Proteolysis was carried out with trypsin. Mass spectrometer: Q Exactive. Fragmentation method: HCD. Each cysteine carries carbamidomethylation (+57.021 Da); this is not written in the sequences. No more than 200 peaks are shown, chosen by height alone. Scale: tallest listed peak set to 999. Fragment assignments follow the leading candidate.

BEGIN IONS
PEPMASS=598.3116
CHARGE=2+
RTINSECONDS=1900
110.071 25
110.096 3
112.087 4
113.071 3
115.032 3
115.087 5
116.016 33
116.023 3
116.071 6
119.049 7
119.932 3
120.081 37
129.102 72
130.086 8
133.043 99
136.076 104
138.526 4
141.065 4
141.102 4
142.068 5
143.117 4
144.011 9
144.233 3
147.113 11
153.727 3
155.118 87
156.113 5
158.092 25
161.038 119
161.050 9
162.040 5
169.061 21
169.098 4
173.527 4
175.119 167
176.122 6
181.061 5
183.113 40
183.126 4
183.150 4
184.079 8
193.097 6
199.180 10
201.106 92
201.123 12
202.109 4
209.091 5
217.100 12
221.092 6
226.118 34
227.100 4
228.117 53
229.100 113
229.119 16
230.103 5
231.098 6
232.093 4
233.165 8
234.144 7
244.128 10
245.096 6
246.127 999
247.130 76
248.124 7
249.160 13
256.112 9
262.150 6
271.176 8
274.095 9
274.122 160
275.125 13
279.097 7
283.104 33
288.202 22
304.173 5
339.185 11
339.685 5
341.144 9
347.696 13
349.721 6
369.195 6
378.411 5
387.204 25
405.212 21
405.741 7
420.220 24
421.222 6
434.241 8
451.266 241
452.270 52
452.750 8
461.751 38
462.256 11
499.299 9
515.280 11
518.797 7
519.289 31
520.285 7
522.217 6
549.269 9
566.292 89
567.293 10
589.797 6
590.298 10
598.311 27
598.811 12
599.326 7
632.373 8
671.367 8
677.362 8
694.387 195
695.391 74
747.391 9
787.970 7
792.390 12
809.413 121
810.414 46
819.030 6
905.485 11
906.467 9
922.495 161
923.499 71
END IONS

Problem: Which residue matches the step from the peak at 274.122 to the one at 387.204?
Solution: The separation is 113.082, consistent with leucine or isoleucine (L/I) at residue mass 113.084.

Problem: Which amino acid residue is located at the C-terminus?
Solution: It is arginine (R).

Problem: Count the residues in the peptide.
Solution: Number of residues: 9.

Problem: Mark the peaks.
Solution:
- imm(R-NH3), 112.087
- a1, 133.043
- imm(Y), 136.076
- y1-NH3, 158.092
- y1, 175.119
- y1 iso1, 176.122
- int LD-CO, 201.123
- int LD, 229.119
- int DK, 244.128
- a2, 246.127
- a2 iso1, 247.130
- b2-H2O, 256.112
- y2-NH3, 271.176
- b2, 274.122
- b2 iso1, 275.125
- int DY, 279.097
- y2, 288.202
- y5-NH3 2+, 339.185
- y5-NH3 2+ iso1, 339.685
- y5 2+, 347.696
- b3-H2O, 369.195
- b3, 387.204
- y6 2+, 405.212
- y3-NH3, 434.241
- y3, 451.266
- y3 iso1, 452.270
- y7-H2O 2+, 452.750
- y7 2+, 461.751
- y7 2+ iso1, 462.256
- int DKDY, 522.217
- y4-NH3, 549.269
- y4, 566.292
- y4 iso1, 567.293
- prec-NH3 2+, 589.797
- prec 2+, 598.311
- prec 2+ iso1, 598.811
- y5-NH3, 677.362
- y5, 694.387
- y5 iso1, 695.391
- y6-NH3, 792.390
- y6, 809.413
- y6 iso1, 810.414
- y7, 922.495
- y7 iso1, 923.499

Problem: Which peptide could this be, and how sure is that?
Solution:
- CILDKDYLR, probability 99%

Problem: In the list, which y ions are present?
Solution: y1, y2, y3, y4, y5, y6 and y7.

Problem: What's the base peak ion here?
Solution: That's a2 at m/z 246.127, in other words the first 2 residues (CI), charge 1+, minus CO.

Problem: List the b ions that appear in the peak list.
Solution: b2 and b3.

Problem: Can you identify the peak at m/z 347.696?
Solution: Identity of m/z 347.696: y5 2+ - the last 5 residues (KDYLR), charge 2+.